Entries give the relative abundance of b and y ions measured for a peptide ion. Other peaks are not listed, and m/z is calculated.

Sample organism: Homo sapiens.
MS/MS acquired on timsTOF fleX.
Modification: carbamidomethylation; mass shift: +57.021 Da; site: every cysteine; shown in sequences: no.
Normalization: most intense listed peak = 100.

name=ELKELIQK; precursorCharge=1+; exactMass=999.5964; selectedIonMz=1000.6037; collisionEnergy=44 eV
726.4396,100 = b6+
871.5612,59 = y7+
630.3821,58 = y5+
501.3395,56 = y4+
854.4982,44 = b7+
613.3555,35 = b5+
371.2289,33 = b3+
500.2715,30 = b4+
758.4771,22 = y6+
$$$$

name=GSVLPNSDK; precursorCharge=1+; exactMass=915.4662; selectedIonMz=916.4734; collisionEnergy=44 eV
560.2675,100 = y5+
859.4520,73 = y8+
673.3515,70 = y6+
349.1718,66 = y3+
463.2147,61 = y4+
770.3679,61 = b8+
454.2660,57 = b5+
655.3409,48 = b7+
$$$$

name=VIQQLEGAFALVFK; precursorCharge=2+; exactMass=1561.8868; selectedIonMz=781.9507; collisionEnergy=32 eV
582.3610,100 = b5+
981.5404,85 = y9+
1269.7201,47 = b12+
506.3337,46 = y4+
393.2496,45 = y3+
1222.6830,42 = y11+
341.2183,41 = b3+
852.4978,41 = y8+
768.4250,40 = b7+
294.1812,38 = y2+
1170.6517,37 = b11+
469.2769,37 = b4+
1057.5676,30 = b10+
839.4622,30 = b8+
711.4036,29 = b6+
724.4392,27 = y6+
1094.6245,26 = y10+
795.4763,23 = y7+
577.3708,21 = y5+
1350.7416,20 = y12+
$$$$

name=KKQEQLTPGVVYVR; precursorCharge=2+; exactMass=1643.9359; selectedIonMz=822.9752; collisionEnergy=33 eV
642.3569,100 = b5+
1003.5935,56 = y9+
1131.6521,48 = y10+
789.4617,39 = y7+
1388.7533,39 = y12+
437.2507,35 = y3+
856.4887,11 = b7+
$$$$

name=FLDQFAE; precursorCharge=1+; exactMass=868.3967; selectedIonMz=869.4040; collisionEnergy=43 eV
366.1660,100 = y3+
609.2515,97 = y5+
494.2245,83 = y4+
504.2453,75 = b4+
651.3137,75 = b5+
376.1867,65 = b3+
722.3508,64 = b6+
722.3356,54 = y6+
$$$$

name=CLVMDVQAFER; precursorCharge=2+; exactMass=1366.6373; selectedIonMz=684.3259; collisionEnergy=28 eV
995.4615,100 = y8+
917.4219,93 = b8+
522.2671,90 = y4+
304.1616,86 = y2+
274.1220,85 = b2+
451.2299,81 = y3+
373.1904,76 = b3+
749.3940,72 = y6+
1207.6140,42 = y10+
1064.4904,41 = b9+
1094.5299,41 = y9+
846.3848,38 = b7+
619.2578,37 = b5+
650.3256,37 = y5+
504.2309,28 = b4+
864.4210,23 = y7+
718.3262,10 = b6+
$$$$

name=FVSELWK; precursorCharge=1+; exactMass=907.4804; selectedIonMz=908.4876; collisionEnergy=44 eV
576.3028,100 = b5+
662.3508,79 = y5+
463.2187,72 = b4+
334.1761,51 = b3+
446.2762,45 = y3+
761.4192,39 = y6+
333.1921,28 = y2+
762.3821,8 = b6+
$$$$

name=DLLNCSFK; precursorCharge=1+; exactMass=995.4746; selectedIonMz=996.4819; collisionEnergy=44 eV
655.2868,100 = y5+
768.3709,70 = y6+
703.3079,36 = b6+
541.2439,27 = y4+
850.3763,24 = b7+
$$$$

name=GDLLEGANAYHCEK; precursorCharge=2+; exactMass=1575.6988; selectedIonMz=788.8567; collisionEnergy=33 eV
528.2664,100 = b5+
573.2449,68 = y4+
736.3083,63 = y5+
1178.4895,62 = y10+
286.1397,58 = b3+
841.4050,53 = b9+
1141.5272,51 = b11+
1301.5579,49 = b12+
656.3250,47 = b7+
399.2238,46 = b4+
436.1860,36 = y3+
992.4254,30 = y8+
921.3883,22 = y7+
1049.4469,14 = y9+
$$$$

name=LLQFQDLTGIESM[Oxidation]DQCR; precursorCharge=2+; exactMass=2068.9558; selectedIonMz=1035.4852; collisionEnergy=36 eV
812.3026,100 = y6+
355.2340,71 = b3+
502.3024,68 = b4+
1111.4507,67 = y9+
941.3452,66 = y7+
725.2705,58 = y5+
578.2351,54 = y4+
858.4720,53 = b7+
1212.4983,46 = y10+
959.5197,45 = b8+
1440.6094,44 = y12+
1258.6677,40 = b11+
1129.6252,35 = b10+
$$$$